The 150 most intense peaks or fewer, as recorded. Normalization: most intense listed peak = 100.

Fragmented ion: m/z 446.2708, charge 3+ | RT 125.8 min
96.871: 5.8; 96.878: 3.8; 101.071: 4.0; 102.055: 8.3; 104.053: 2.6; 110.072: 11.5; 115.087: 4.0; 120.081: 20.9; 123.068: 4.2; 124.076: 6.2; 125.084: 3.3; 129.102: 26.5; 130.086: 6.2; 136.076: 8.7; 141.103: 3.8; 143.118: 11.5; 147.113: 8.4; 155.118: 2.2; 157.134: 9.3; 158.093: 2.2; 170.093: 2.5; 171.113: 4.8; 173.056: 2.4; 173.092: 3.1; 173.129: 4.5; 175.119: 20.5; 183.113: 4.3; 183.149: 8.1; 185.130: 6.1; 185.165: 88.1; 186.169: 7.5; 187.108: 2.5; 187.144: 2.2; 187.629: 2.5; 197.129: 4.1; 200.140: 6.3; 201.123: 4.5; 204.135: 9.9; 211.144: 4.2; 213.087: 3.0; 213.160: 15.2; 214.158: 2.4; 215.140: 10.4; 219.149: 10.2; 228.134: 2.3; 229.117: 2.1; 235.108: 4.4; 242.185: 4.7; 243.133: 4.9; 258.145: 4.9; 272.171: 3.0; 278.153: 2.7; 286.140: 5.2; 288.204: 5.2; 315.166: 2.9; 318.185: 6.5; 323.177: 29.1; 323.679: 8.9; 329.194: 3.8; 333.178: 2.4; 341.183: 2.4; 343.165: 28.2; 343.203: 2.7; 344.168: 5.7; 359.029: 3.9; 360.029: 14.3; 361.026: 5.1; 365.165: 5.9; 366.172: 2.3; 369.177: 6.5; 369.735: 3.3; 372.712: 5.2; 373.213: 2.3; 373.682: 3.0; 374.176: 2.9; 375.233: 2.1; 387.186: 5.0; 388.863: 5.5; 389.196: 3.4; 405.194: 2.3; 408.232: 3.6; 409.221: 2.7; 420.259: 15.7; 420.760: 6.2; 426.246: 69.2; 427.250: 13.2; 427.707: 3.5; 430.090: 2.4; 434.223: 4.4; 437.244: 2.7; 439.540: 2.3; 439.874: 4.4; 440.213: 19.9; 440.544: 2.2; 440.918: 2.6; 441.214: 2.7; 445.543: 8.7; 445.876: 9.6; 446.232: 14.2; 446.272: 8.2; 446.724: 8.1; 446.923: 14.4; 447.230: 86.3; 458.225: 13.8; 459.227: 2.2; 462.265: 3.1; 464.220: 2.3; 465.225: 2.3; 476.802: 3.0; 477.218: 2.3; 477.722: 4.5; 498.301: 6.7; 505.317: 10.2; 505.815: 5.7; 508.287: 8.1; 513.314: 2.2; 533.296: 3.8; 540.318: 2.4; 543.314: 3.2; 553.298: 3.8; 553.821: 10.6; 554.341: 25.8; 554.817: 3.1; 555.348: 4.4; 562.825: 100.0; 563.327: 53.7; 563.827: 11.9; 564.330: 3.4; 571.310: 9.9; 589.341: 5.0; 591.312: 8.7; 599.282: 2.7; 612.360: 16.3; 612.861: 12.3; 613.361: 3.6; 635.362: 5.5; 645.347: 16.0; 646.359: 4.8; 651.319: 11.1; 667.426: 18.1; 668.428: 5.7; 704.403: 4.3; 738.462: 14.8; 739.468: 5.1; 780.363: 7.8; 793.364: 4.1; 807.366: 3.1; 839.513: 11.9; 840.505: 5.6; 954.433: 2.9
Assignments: 175.12 y(1) +R; 329.19 y(3) +PG; 426.25 y(4) +P; 554.34 y(5) +K; 667.43 y(6) +L; 738.46 y(7) +A; 369.74 y(7)++; 839.51 y(8) +T; 420.26 y(8)++; 476.80 y(9)++ +L; 505.32 y(10)++ +G; 562.83 y(11)++ +N[+0.9840]; 612.36 y(12)++ +V; 213.16 b(2) +LV; 158.09 y(1)-NH3; 409.22 y(4)-NH3; 553.82 y(11)-H2O++; 185.17 a(2); 446.27 precursor+++; 143.12 internal GL-CO; 157.13 internal AL-CO; 171.11 internal GL; 173.06 internal N[+0.9840]G; 173.09 internal TA; 185.13 internal AL; 187.14 internal LT-CO; 197.13 internal LT-H2O; 215.14 internal LT; 242.19 internal LK; 286.14 internal N[+0.9840]GL; 387.19 internal N[+0.9840]GLT; 186.17 a(2) iso1; 420.76 y(8)++ iso1; 427.25 y(4) iso1; 505.82 y(10)++ iso1; 555.35 y(5) iso1; 563.33 y(11)++ iso1; 563.83 y(11)++ iso2; 564.33 y(11)++ iso3; 612.86 y(12)++ iso1; 613.36 y(12)++ iso2; 668.43 y(6) iso1; 739.47 y(7) iso1
Possible peptides:
1. LVN[+0.9840]GLTALKPPGR: near certain
Modified residues: deamidation on N3
Precursor mass error: +2.3 ppm
Bond coverage: 11 of 12
Stretches of unproven order: P11-G12

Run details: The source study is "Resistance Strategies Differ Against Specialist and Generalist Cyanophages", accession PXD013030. Enzyme: trypsin. How were the spectra acquired? On Q Exactive, using HCD.